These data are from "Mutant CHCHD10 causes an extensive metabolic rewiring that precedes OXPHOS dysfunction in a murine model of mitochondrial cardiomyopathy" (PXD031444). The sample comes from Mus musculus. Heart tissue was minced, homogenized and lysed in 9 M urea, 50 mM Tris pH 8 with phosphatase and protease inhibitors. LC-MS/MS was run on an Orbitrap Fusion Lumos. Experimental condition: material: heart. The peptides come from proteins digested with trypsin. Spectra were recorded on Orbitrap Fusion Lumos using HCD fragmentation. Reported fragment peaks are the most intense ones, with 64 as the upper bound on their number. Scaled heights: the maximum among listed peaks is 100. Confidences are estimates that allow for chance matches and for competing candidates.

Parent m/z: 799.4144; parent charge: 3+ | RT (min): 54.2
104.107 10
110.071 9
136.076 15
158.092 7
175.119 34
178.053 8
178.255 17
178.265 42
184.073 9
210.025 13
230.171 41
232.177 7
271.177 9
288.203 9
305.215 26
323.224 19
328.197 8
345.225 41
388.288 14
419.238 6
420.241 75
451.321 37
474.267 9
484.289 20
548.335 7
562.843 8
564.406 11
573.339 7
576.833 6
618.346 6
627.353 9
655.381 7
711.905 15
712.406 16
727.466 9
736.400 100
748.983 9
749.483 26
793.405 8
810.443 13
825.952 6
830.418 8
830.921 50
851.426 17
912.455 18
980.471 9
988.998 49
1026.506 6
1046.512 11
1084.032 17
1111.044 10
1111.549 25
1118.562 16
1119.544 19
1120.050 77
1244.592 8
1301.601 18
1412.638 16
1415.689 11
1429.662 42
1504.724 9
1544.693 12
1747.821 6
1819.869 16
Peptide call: (tmtpro)-N(deam)K(tmtpro)DQGTYEDYVEGLR
Match probability: 0.99
Mods: a TMTpro tag on the N-terminus, deamidation on N1 and a TMTpro tag on K2
Formula: C92[13C]14H164N22[15N]4O36
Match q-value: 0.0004
Observed mass: 2395.221 Da
Peaks accounted for: 136.076 Y immonium; 158.092 y1-NH3; 175.119 y1; 271.177 y2-NH3; 288.203 y2; 305.215 tag ion; 328.197 y3-NH3; 345.225 y3; 420.241 b1; 474.267 y4; 484.289 b3^2; 548.335 int. K(tmtpro)D; 573.339 y5; 576.833 b5^2; 618.346 b6-H2O^2; 627.353 b6^2; 736.400 y6; 793.405 parent-H2O^3; 830.921 b9^2; 851.426 y7; 912.455 b10^2; 980.471 y8; 988.998 y14^2; 1026.506 b12^2; 1046.512 b13-NH3^2; 1301.601 y11; 1412.638 y12-NH3; 1429.662 y12; 1544.693 y13